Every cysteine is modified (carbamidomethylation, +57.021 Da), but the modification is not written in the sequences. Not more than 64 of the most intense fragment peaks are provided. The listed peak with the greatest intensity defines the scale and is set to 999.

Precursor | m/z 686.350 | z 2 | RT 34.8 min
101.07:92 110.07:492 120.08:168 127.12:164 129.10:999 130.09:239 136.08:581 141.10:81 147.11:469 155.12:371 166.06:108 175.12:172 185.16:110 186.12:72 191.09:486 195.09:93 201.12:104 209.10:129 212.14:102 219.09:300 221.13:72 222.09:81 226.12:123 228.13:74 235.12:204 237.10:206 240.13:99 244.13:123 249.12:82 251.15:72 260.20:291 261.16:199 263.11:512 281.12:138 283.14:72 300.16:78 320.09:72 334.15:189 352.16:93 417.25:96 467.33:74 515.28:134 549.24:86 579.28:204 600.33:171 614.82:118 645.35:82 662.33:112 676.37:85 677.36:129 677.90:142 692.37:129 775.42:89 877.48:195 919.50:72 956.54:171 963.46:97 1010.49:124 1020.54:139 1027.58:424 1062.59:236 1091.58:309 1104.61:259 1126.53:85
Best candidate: [+42.0106]-THATNILGM[+15.9949]DIK - 90%
Calculated mass: 1370.6864 Da; Explained intensity: 45%; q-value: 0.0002; Taxon: Prevotella intermedia; Observed mass: 1370.685 Da
Assigned peaks: 147.11: y1; 260.20: y2; 579.28: y5; 692.37: y6; 919.50: y8; 1020.54: y9; 1091.58: y10; 614.82: y11++; 281.12: b2; 352.16: b3; 129.10: y1-H2O; 130.09: y1-NH3; 515.28: y5-CH4SO; 956.54: y9-CH4SO; 1027.58: y10-CH4SO; 263.11: b2-H2O; 334.15: b3-H2O; 549.24: b5-H2O; 662.33: b6-H2O; 320.09: internal GM[+15.9949]D; 110.07: Imm-H

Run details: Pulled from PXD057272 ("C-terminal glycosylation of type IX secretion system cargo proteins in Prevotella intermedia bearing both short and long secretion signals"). The sample is from Prevotella intermedia ATCC 25611 = DSM 20706. The sample: strain: ATCC 25611; medium: brain-heart infusion and tryptic soy broth with hemin, vitamin K and cysteine; time: 24 h growth. Enzyme used for proteolysis: trypsin. Spectra were acquired on Orbitrap Fusion Lumos.